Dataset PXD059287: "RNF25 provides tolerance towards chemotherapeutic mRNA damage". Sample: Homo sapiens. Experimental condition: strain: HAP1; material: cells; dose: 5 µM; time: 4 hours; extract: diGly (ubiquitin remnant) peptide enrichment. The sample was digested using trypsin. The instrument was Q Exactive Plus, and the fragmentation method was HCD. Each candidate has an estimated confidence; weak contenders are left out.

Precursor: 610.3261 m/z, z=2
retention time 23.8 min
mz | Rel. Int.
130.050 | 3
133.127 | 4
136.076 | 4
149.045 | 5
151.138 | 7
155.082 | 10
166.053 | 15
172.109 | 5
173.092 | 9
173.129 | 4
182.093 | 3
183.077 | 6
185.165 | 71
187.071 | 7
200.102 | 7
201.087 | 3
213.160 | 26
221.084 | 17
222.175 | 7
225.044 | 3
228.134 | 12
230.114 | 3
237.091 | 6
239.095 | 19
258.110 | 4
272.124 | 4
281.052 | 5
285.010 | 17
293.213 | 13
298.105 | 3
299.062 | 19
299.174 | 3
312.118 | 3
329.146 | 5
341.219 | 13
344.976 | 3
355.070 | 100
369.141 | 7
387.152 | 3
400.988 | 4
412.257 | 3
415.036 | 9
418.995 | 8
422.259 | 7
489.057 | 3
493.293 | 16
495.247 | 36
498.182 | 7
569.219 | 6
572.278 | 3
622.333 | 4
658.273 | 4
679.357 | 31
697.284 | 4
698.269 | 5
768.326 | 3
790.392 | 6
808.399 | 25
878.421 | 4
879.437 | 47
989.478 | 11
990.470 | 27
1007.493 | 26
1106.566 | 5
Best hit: IVQAEGEAEAAK(+4), high
Modifications: a SILAC label on K12
Monoisotopic mass: 1218.6394 Da
Share of listed intensity explained: 59%
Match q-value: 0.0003
Protein's organism: Homo sapiens
Neutral mass: 1218.638 Da
Order not shown by the fragments: none
Assigned peaks:
133.127  y1-H2O
151.138  y1
172.109  internal QA-CO
173.092  internal AE-CO
183.077  internal AE-H2O
185.165  a2
187.071  internal EG
200.102  internal QA
201.087  internal AE
213.160  b2
222.175  y2
228.134  internal VQ
258.110  internal AEG
272.124  internal AEA
293.213  y3
299.174  internal VQA
329.146  internal QAE
341.219  b3
387.152  internal AEGE
412.257  b4
422.259  y4
493.293  y5
495.247  y10-H2O 2+
622.333  y6
679.357  y7
790.392  y8-H2O
808.399  y8
879.437  y9
989.478  y10-H2O
990.470  y10-NH3
1007.493  y10
1106.566  y11